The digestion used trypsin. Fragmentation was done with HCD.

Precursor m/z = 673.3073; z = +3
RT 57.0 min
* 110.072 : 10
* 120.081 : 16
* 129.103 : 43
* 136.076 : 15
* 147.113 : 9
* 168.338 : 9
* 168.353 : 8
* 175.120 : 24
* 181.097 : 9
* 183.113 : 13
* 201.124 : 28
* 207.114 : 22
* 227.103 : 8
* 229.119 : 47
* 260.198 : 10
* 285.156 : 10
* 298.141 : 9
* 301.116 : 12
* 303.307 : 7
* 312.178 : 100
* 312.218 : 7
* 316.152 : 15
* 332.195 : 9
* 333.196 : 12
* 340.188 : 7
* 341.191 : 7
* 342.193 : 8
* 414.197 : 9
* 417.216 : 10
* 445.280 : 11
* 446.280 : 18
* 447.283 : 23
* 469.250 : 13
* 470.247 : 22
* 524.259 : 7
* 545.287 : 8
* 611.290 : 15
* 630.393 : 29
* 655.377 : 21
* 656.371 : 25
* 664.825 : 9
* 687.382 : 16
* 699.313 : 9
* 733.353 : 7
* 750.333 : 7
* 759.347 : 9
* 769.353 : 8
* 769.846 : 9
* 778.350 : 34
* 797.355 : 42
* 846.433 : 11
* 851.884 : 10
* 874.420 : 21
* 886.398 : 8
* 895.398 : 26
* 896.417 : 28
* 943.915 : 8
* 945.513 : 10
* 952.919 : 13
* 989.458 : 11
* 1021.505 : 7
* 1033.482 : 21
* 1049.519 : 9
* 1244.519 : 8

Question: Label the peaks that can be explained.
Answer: y1 +R = 175.120; y2 +H = 312.178; y4 +PD = 524.259; y5 +S = 611.290; y7 +GE = 797.355; y8 +V = 896.417; y9 +H = 1033.482; y12 2+ +SNY = 699.313; y14 2+ +GT = 778.350; y15 2+ +F = 851.884; y16 2+ +S = 895.398; y17 2+ +D = 952.919; b2 +ID = 229.119; b3 +S = 316.152; y16-H2O 2+ = 886.398; y17-H2O 2+ = 943.915; b3-H2O = 298.141; a2 = 201.124; imm(H) = 110.072; imm(F) = 120.081; imm(Y) = 136.076

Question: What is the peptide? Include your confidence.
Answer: IDSFGTSNYHVGESPDHR
Confidence: firm, 99%
Next best: none

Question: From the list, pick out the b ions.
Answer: b2 and b3.